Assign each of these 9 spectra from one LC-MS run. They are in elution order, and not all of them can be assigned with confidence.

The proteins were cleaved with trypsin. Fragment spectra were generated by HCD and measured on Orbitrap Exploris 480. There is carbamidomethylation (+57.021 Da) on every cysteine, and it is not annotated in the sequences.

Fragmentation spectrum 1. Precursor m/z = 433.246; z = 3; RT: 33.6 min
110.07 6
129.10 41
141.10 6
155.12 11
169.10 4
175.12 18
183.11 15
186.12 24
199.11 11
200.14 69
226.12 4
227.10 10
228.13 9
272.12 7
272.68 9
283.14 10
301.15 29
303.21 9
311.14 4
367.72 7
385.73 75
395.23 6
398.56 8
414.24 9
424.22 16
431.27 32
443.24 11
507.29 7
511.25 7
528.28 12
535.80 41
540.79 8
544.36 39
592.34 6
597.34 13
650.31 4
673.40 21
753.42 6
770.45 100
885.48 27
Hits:
- NLGKDPEIQKR | 0.99
Bond coverage: 10 of 10
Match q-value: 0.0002
Precursor neutral mass: 1296.716 Da
Peaks accounted for: 175.12 = y1 +R, 303.21 = y2 +K, 431.27 = y3 +Q, 544.36 = y4 +I, 272.68 = y4++, 673.40 = y5 +E, 770.45 = y6 +P, 385.73 = y6++, 885.48 = y7 +D, 443.24 = y7++, 507.29 = y8++ +K, 535.80 = y9++ +G, 592.34 = y10++ +L, 395.23 = y10+++, 228.13 = b2 +NL, 528.28 = b5 +GKD, 753.42 = y6-NH3, 511.25 = b5-NH3, 200.14 = a2, 186.12 = internal GK, 199.11 = internal PE-CO, 227.10 = internal PE, 301.15 = internal GKD, 414.24 = internal LGKD

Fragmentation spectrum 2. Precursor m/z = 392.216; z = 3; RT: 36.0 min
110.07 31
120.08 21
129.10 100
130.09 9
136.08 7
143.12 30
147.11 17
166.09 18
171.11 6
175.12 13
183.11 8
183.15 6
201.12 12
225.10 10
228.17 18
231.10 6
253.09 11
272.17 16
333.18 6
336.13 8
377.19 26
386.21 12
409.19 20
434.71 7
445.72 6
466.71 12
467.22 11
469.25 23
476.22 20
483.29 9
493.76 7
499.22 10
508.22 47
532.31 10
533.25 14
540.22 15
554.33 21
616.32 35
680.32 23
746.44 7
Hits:
- AVEETLAKGEK | 0.99
Bond coverage: 5 of 10
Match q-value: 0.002
Precursor neutral mass: 1173.626 Da
Peaks accounted for: 147.11 = y1 +K, 333.18 = y3 +GE, 532.31 = y5 +AK, 746.44 = y7 +TL, 171.11 = b2 +AV, 129.10 = y1-H2O, 130.09 = y1-NH3, 493.76 = y9-H2O++, 143.12 = a2, 386.21 = prec-H2O+++

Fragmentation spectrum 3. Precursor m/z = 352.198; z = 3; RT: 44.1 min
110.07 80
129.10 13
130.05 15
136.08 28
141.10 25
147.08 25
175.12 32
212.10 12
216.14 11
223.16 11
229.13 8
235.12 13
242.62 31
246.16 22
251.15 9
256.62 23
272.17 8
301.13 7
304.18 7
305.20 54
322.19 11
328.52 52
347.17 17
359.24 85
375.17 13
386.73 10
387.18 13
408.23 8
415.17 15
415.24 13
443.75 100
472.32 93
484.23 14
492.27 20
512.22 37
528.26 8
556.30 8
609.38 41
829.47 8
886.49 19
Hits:
- APGGYHIIAR | 0.99
Bond coverage: 9 of 9
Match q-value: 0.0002
Precursor neutral mass: 1053.572 Da
Peaks accounted for: 175.12 = y1 +R, 246.16 = y2 +A, 359.24 = y3 +I, 472.32 = y4 +I, 609.38 = y5 +H, 305.20 = y5++, 386.73 = y6++ +Y, 829.47 = y7 +G, 415.24 = y7++, 886.49 = y8 +G, 443.75 = y8++, 492.27 = y9++ +P, 328.52 = y9+++, 229.13 = y2-NH3, 141.10 = a2, 212.10 = internal PGG, 223.16 = internal HI-CO, 251.15 = internal HI, 301.13 = internal YH, 375.17 = internal PGGY, 415.17 = internal GGYH, 512.22 = internal PGGYH, 110.07 = H immonium, 136.08 = Y immonium

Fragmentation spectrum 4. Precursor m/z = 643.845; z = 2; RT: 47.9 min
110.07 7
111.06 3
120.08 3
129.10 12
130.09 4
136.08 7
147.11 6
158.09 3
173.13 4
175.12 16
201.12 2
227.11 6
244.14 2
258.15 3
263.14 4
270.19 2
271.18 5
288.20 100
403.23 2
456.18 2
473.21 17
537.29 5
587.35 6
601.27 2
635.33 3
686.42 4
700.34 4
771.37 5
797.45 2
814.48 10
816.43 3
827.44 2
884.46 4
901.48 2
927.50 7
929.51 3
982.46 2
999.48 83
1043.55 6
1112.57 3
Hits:
- SRNDQVALDLR | 0.99
Bond coverage: 9 of 10
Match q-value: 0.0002
Precursor neutral mass: 1285.675 Da
Peaks accounted for: 175.12 = y1 +R, 288.20 = y2 +L, 403.23 = y3 +D, 587.35 = y5 +AL, 686.42 = y6 +V, 814.48 = y7 +Q, 929.51 = y8 +D, 1043.55 = y9 +N, 244.14 = b2 +SR, 473.21 = b4 +ND, 601.27 = b5 +Q, 700.34 = b6 +V, 771.37 = b7 +A, 884.46 = b8 +L, 999.48 = b9 +D, 1112.57 = b10 +L, 158.09 = y1-NH3, 270.19 = y2-H2O, 271.18 = y2-NH3, 797.45 = y7-NH3, 227.11 = b2-NH3, 456.18 = b4-NH3, 982.46 = b9-NH3, 635.33 = prec-NH3++

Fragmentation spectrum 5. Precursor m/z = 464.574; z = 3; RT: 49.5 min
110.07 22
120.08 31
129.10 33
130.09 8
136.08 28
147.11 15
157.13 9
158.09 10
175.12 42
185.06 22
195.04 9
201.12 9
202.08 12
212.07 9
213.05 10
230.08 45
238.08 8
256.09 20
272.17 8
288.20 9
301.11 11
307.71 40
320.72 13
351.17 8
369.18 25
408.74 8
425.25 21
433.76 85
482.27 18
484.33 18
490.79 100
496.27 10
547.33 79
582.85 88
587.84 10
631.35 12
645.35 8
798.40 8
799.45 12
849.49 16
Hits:
- ITNANYNGFLHK | 0.60
Precursor neutral mass: 1390.700 Da
Peaks accounted for: 147.11 = y1 +K, 129.10 = y1-H2O, 130.09 = y1-NH3, 110.07 = H immonium, 120.08 = F immonium, 136.08 = Y immonium

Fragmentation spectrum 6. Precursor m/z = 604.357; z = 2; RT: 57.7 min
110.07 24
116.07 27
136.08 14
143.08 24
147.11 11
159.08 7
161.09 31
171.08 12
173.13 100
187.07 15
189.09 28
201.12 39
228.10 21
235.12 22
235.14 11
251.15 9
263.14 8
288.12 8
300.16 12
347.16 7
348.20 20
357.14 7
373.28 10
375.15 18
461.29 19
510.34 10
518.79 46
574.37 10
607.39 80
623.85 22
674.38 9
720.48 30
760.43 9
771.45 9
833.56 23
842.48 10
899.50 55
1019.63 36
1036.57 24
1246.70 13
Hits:
- STGEILPHLLK | 0.99
Bond coverage: 7 of 10
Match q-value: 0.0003
Precursor neutral mass: 1206.699 Da
Peaks accounted for: 147.11 = y1 +K, 373.28 = y3 +LL, 510.34 = y4 +H, 607.39 = y5 +P, 720.48 = y6 +L, 833.56 = y7 +I, 1019.63 = y9 +GE, 189.09 = b2 +ST, 375.15 = b4 +GE, 171.08 = b2-H2O, 228.10 = b3-H2O, 357.14 = b4-H2O, 161.09 = a2, 347.16 = a4, 288.12 = internal TGE, 300.16 = internal GEI, 348.20 = internal LPH, 461.29 = internal ILPH, 110.07 = H immonium
Probable second peptide in the scan: SIVYTPLHGAGNVLVNR, charge 3, m/z 604.00; its peaks: 201.12 = b2, 771.45 = y7, 842.48 = y8, 899.50 = y9, 1036.57 = y10, 1246.70 = y12

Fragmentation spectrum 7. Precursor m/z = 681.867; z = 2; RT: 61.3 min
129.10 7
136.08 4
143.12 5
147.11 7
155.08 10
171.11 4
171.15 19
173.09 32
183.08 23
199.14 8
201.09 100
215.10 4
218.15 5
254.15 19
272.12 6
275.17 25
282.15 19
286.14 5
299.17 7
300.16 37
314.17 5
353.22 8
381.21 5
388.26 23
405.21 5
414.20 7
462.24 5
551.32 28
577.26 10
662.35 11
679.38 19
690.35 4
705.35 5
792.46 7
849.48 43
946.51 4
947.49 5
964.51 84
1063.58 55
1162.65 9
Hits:
- EAVVDGLQYLGAK | 0.99
Bond coverage: 11 of 12
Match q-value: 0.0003
Precursor neutral mass: 1361.719 Da
Peaks accounted for: 147.11 = y1 +K, 218.15 = y2 +A, 275.17 = y3 +G, 388.26 = y4 +L, 551.32 = y5 +Y, 679.38 = y6 +Q, 792.46 = y7 +L, 849.48 = y8 +G, 964.51 = y9 +D, 1063.58 = y10 +V, 1162.65 = y11 +V, 201.09 = b2 +EA, 300.16 = b3 +V, 129.10 = y1-H2O, 662.35 = y6-NH3, 946.51 = y9-H2O, 183.08 = b2-H2O, 282.15 = b3-H2O, 381.21 = b4-H2O, 173.09 = a2, 143.12 = internal AV-CO, 171.11 = internal AV, 171.15 = internal VV-CO, 199.14 = internal VV, 215.10 = internal VD, 272.12 = internal VDG, 286.14 = internal DGL, 299.17 = internal GLQ, 314.17 = internal VVD, 405.21 = internal LQY, 414.20 = internal DGLQ, 462.24 = internal GLQY, 136.08 = Y immonium

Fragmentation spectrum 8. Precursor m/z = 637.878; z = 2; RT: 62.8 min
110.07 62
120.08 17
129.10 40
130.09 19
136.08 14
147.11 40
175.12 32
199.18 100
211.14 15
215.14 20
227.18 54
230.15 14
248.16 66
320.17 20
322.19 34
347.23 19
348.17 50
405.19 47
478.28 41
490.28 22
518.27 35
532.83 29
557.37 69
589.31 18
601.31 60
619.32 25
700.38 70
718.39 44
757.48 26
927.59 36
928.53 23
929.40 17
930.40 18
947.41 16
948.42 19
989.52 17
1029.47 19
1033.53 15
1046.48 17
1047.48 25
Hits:
- (-17.03)-QVHGLTVPLVTK | 0.99
Bond coverage: 9 of 11
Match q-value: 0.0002
Precursor neutral mass: 1273.741 Da
Peaks accounted for: 147.11 = y1 +K, 248.16 = y2 +T, 347.23 = y3 +V, 557.37 = y5 +PL, 757.48 = y7 +TV, 927.59 = y9 +GL, 532.83 = y10++ +H, 348.17 = b3 +(-17.03)-QVH, 405.19 = b4 +G, 518.27 = b5 +L, 619.32 = b6 +T, 718.39 = b7 +V, 928.53 = b9 +PL, 129.10 = y1-H2O, 130.09 = y1-NH3, 230.15 = y2-H2O, 601.31 = b6-H2O, 700.38 = b7-H2O, 320.17 = a3, 490.28 = a5, 211.14 = internal PL, 215.14 = internal LT, 110.07 = H immonium

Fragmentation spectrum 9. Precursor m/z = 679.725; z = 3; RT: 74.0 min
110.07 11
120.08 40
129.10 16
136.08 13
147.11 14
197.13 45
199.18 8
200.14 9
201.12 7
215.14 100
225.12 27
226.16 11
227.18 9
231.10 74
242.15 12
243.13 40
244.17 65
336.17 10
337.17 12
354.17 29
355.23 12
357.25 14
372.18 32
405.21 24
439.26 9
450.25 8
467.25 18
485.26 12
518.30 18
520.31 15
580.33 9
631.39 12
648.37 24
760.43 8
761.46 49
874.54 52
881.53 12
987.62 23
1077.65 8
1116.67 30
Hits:
- LDAAVGQVLDLNQVLLVEK | 0.55
Precursor neutral mass: 2036.153 Da
Peaks accounted for: 147.11 = y1 +K, 129.10 = y1-H2O, 201.12 = a2